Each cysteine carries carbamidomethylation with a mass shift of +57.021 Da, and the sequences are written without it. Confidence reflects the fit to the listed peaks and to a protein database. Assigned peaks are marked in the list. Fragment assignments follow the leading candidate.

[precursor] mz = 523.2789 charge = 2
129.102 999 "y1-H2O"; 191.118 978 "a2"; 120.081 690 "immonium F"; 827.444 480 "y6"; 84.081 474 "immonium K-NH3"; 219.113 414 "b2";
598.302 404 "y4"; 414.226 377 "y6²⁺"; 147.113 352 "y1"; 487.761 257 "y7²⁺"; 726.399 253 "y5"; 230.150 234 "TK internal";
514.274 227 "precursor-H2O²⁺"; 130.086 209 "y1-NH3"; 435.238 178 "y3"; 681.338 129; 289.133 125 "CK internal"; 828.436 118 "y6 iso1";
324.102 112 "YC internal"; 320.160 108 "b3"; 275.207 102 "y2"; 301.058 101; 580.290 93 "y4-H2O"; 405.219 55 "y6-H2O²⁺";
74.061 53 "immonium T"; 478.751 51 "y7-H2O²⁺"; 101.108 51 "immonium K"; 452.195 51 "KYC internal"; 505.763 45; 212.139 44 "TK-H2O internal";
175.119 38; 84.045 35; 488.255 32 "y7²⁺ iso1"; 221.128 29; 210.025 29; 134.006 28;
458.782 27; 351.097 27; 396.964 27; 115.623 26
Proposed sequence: AFTKYCKK
Estimated confidence: 0.99
Not ruled out: none found
Modified residues: only the fixed ones
Chemical formula: C48H76N12O12S
Monoisotopic mass: 1044.5426 Da
Error: +0.6 ppm
Bonds covered: 7 of 7
Protein: Large ribosomal subunit protein uL3 (RPL3, P39023)
Position in protein: 129-136
Protein's organism: Homo sapiens
Measured neutral mass: 1044.543 Da
Stretches of unproven order: none

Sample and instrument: Sample origin: Homo sapiens. Immunoprecipitates were precipitated with methanol/ammonium acetate, reduced, alkylated and trypsin-digested. They were analysed by nanoLC-MS/MS on a C18 column (160 min gradient) on a Q Exactive Plus in positive-mode DDA (top 10), with spectral counting. Recorded for this sample: material: cell lysate; treatment: Sindbis virus (SINV-GFP) infection; extract: anti-HA immunoprecipitation.